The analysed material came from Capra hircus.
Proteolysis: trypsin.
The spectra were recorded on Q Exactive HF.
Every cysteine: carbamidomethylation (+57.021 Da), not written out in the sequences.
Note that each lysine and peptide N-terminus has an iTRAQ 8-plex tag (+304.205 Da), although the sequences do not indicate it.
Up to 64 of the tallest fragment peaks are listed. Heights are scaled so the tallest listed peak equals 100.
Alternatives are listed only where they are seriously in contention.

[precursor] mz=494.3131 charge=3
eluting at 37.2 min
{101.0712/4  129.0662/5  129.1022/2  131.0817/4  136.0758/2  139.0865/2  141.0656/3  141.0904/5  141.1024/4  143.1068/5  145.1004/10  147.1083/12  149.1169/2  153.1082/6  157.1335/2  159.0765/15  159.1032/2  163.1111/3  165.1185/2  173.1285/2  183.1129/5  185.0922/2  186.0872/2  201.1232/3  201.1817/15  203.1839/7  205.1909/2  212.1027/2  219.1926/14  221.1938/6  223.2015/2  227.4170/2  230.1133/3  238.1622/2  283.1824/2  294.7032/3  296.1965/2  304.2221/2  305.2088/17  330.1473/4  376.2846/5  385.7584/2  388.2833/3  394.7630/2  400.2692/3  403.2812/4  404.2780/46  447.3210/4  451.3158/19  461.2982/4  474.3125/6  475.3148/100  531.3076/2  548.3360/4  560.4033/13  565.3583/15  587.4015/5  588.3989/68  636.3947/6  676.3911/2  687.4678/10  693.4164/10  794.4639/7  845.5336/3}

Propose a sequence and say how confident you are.
VALVTGANK
Conf.: high, 99%

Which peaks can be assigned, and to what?
internal GA-28 (101.0712), internal GA (129.0662), internal TG-28 (131.0817), internal TG-18 (141.0656), internal TG (159.0765), internal VT-28 (173.1285), internal VT-18 (183.1129), internal AN (186.0872), internal VT (201.1232), internal TGA-18 (212.1027), internal TGA (230.1133), y2^2 (283.1824), tag ion (305.2088), a1 (376.2846), b1 (404.2780), a2 (447.3210), y1 (451.3158), b2 (475.3148), y2-17 (548.3360), a3 (560.4033), y2 (565.3583), b3 (588.3989), y3 (636.3947), y4-17 (676.3911), b4 (687.4678), y4 (693.4164), y5 (794.4639), b6 (845.5336)